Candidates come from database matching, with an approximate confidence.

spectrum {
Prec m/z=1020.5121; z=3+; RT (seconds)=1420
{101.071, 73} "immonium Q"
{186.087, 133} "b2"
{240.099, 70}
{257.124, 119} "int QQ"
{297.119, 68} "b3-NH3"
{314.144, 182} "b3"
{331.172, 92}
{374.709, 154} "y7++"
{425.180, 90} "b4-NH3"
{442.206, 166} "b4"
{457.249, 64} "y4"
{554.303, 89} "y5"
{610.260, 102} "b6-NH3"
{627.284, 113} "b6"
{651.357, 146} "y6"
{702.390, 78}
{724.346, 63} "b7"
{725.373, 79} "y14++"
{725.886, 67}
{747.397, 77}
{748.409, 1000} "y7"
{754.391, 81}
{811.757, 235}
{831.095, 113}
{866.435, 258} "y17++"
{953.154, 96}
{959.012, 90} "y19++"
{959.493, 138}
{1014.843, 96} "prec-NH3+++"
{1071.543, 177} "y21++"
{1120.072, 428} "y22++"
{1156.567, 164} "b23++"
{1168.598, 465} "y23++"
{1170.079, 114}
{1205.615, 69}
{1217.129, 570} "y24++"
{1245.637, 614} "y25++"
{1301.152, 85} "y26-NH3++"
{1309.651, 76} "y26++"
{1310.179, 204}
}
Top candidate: GQQQQGPPPPQGKPQGPPQQGGHPPPPQGR [secure]
Mods: none
Formula: C132H203N45O40
Intensity explained: 80%
Backbone bonds with an ion: 15 of 29

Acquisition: Sample from Homo sapiens. Note that fragmentation was by HCD.